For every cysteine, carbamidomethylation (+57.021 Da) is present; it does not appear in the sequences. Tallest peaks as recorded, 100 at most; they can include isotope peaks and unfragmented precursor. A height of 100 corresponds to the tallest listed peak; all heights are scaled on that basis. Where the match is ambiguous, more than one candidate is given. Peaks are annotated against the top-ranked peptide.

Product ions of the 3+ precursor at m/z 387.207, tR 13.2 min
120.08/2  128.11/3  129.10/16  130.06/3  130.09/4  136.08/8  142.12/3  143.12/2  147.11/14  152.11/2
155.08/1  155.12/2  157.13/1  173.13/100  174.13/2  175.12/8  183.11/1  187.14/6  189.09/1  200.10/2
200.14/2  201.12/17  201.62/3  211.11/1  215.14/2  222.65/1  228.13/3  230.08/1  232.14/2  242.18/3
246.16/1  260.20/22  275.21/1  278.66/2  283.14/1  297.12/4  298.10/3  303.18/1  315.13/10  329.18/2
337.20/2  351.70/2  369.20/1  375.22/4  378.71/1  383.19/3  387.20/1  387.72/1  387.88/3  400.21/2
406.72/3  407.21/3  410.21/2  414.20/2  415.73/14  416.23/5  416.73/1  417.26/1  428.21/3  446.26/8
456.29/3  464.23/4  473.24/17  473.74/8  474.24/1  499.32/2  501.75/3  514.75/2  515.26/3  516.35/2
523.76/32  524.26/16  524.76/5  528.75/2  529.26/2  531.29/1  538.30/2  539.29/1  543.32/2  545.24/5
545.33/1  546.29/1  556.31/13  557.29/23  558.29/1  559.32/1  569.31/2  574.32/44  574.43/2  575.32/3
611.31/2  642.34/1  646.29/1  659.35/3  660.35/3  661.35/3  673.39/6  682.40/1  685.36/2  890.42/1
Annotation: 175.12 y1 +R, 222.65 y3(2+) +LR, 351.70 y5(2+) +EE, 415.73 y6(2+) +Q, 473.24 y7(2+) +D, 523.76 y8(2+) +T, 215.14 b2 +LT, 685.36 y5-17, 406.72 y6-18(2+), 407.21 y6-17(2+), 464.23 y7-18(2+), 514.75 y8-18(2+), 515.26 y8-17(2+), 187.14 a2, 416.23 y6(2+)+i, 416.73 y6(2+)+2i, 473.74 y7(2+)+i, 474.24 y7(2+)+2i, 524.26 y8(2+)+i, 524.76 y8(2+)+2i
Top hit: LTDQEELRR
Estimated probability: 0.99
PTMs: none
Explained intensity: 24%
Cleavages seen: 6 of 8
Taxon: Caenorhabditis elegans
Precursor neutral mass: 1158.599 Da

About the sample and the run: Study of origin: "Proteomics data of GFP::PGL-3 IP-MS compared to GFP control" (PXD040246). Biological source: Caenorhabditis elegans. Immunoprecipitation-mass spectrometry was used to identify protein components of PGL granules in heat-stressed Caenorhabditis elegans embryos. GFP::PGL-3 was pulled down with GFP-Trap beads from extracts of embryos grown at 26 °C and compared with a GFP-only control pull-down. Recorded for this sample: material: embryos; treatment: heat stress (26 °C); extract: GFP-Trap immunoprecipitation. Cleaved with trypsin. Acquired on Orbitrap Exploris 480 with HCD.